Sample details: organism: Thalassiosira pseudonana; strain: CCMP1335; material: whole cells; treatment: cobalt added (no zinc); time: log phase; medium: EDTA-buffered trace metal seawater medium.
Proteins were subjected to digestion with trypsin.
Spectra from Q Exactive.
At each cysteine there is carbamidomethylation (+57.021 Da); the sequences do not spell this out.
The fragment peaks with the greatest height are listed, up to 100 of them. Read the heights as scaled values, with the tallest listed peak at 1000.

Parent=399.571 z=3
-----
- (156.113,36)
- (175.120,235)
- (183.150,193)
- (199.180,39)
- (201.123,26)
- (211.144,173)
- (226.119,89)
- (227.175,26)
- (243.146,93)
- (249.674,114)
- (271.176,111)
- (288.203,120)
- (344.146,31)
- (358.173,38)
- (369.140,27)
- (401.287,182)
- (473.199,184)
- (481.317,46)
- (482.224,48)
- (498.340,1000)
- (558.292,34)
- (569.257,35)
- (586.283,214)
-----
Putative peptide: NKDDIIPLLR
Match probability: 0.99
Runners-up: n/a
Molecular formula: C53H93N15O16 | Calculated mass: 1195.6925 Da | Share of listed intensity explained: 96% | Bonds covered: 8 of 9 | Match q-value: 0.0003 | Source protein: Heat shock protein (THAPSDRAFT_268500, B8BY36) | Residues: 485-494 | Precursor neutral mass: 1195.691 Da | Order not fixed by the main ion series: N1-K2
Annotation: 175.12 y1; 288.20 y2; 401.29 y3; 498.34 y4; 249.67 y4++; 243.15 b2; 358.17 b3; 473.20 b4; 586.28 b5; 271.18 y2-NH3; 481.32 y4-NH3; 226.12 b2-NH3; 569.26 b5-NH3; 558.29 a5; 183.15 IP-CO internal; 199.18 II-CO internal; 211.14 IP internal; 227.18 II internal; 344.15 DDI internal